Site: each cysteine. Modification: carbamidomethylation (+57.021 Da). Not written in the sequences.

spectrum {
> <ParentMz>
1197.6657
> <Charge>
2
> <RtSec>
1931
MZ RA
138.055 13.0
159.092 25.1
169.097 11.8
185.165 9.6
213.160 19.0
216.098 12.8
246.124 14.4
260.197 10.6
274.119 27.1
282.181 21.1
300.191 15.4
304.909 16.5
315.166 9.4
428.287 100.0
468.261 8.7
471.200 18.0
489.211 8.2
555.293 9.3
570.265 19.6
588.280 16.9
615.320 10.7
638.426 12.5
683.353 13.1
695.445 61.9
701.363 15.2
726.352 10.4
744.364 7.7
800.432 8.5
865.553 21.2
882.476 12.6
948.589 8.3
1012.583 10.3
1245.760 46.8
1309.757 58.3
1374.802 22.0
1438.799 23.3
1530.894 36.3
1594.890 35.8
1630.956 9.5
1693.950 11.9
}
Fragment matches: y2+ +IK = 260.197; y4+ +PA = 428.287; y6+ +PI = 638.426; y7+ +G = 695.445; y9+ +GI = 865.553; y10+ +M[Oxidation] = 1012.583; y13+ +PSI = 1309.757; y14+ +E = 1438.799; y16+ +GV = 1594.890; y17+ +V = 1693.950; b2+ +IV = 213.160; b3+ +S = 300.191; b6+ +WSQ = 701.363; b7+ +V = 800.432; y10-CH4SO+ = 948.589; y13-CH4SO+ = 1245.760; y14-CH4SO+ = 1374.802; y16-CH4SO+ = 1530.894; b3-H2O+ = 282.181; b4-H2O+ = 468.261; b5-H2O+ = 555.293; b6-H2O+ = 683.353; a2+ = 185.165; internal PA = 169.097; internal SQ = 216.098; internal SW-CO = 246.124; internal SW = 274.119; internal SQV = 315.166; internal SWSQ = 489.211; internal PSIM[Oxidation]GI = 615.320; immonium W = 159.092
Candidates, best first:
1) IVSWSQVGVEPSIM[Oxidation]GIGPIPAIK (very high)
PTMs: oxidation on M14
Calculated mass: 2393.3029 Da
Backbone bonds with an ion: 12 of 22
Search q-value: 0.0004
Protein match: Acetyl-CoA acetyltransferase, cytosolic (ACAT2, Q9BWD1)
Protein positions: 280-302
Protein's organism: Homo sapiens

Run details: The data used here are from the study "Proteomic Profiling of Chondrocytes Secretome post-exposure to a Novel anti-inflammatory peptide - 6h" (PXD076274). The material is from Homo sapiens. The study tests an anti-inflammatory peptide (PTD-p65) targeting NF-κB p65 signalling as a therapy for osteoarthritis. TNFα-stimulated SW1353 chondrosarcoma chondrocytes were pretreated with the peptide, and their secreted proteins after 6 h of treatment were profiled by label-free LC-MS/MS. Sample details: strain: SW1353. Peptides were produced with trypsin as the protease. These spectra were measured on Q Exactive HF.